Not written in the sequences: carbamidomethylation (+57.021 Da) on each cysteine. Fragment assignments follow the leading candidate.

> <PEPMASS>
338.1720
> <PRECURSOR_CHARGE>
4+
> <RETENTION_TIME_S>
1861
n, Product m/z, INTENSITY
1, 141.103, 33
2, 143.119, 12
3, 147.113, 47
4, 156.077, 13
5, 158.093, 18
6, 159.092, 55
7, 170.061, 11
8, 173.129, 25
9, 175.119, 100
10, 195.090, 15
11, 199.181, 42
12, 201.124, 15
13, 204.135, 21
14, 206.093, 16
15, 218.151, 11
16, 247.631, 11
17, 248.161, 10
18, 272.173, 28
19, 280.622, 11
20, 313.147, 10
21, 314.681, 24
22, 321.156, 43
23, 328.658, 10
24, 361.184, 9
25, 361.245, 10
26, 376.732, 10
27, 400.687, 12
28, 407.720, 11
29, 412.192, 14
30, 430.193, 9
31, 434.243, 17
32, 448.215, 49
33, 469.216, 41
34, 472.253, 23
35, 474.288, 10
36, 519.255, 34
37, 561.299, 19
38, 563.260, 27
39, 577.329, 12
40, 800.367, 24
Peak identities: 158.093 [y1-NH3], 159.092 [imm. W], 175.119 [y1], 195.090 [HG internal], 199.181 [a2], 313.147 [y9+++], 328.658 [y6++], 361.184 [y3], 400.687 [y8++], 448.215 [y4], 469.216 [y9++], 519.255 [y5], 800.367 [y8]
Candidates, best first:
1. LIWHGSHASGER (confidence 90%)
Molecular formula: C59H88N20O17; Share of listed intensity explained: 46%; Observed mass: 1348.659 Da; Residues the ladder does not order: L1-W3, G5-S6, G10-E11

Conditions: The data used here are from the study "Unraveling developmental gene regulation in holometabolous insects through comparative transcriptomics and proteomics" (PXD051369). The sample comes from Bombyx mori. Experimental condition: material: whole animal; time: pupa, day 3 post-pupation; stage: pupa. For digestion, trypsin was used. Instrument: Orbitrap Exploris 480; fragmentation: HCD.